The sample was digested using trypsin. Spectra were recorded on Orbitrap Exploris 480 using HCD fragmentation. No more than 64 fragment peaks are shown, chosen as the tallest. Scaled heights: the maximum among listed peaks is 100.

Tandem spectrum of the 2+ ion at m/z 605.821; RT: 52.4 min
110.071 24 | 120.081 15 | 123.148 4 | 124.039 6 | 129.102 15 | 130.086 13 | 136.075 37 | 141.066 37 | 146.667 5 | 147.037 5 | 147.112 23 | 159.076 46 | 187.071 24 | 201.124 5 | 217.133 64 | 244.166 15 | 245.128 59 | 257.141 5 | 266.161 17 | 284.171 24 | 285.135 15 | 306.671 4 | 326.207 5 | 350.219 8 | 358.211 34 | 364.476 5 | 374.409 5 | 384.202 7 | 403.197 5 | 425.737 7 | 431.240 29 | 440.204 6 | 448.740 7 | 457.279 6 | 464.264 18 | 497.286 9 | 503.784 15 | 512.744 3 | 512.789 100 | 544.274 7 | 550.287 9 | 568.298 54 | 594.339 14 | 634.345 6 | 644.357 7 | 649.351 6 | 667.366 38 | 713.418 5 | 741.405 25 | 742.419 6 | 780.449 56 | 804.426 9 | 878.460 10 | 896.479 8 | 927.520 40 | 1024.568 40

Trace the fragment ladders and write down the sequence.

The uncharged mass of the precursor at m/z 605.821 (2+) is 1209.627 Da.

y ions: C-terminus first, starting mass water plus a proton (19.018):
y1 147.112: +128.094 = K
y2 284.171: +137.059 = H
y3 431.240: +147.069 = F
y4 568.298: +137.058 = H
y5 667.366: +99.068 = V
y6 780.449: +113.083 = L/I
y7 927.520: +147.071 = F
y8 1024.568: +97.048 = P
Going from the last y ion to the whole peptide (MH+): 186.07 = a gap that may be W, or A + D, or E + G (this step gives no order)

b series, read from the N-terminus, beginning at a proton (1.007):
b(n) 187.071: +186.064 = a gap that may be W, or A + D, or E + G (this step gives no order)
b(n) 544.274: +357.203 = unidentified residues

Reading, N- to C-terminus: <gap 186.064>PFLVHFHK (unresolved stretches are given as masses). I and L are not distinguished.

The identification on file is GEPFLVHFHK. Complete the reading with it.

186.064 = GE (calculated 186.064)
Whole peptide: calculated 1209.629 Da, measured 1209.627.

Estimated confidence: very strong, 99%
Fragment assignments:
* 110.071 = H immonium
* 120.081 = F immonium
* 129.102 = y1-H2O
* 130.086 = y1-NH3
* 147.112 = y1
* 159.076 = a2
* 187.071 = b2
* 217.133 = int(PF-CO)
* 245.128 = int(PF)
* 257.141 = int(HF-CO)
* 266.161 = y2-H2O
* 284.171 = y2
* 285.135 = int(HF)
* 350.219 = int(LVH)
* 358.211 = int(PFL)
* 384.202 = int(VHF)
* 431.240 = y3
* 457.279 = int(PFLV)
* 464.264 = y7 2+
* 497.286 = int(FLVH)
* 512.789 = y8 2+
* 544.274 = b5
* 550.287 = y4-H2O
* 568.298 = y4
* 594.339 = int(PFLVH)
* 667.366 = y5
* 741.405 = int(PFLVHF)
* 780.449 = y6
* 927.520 = y7
* 1024.568 = y8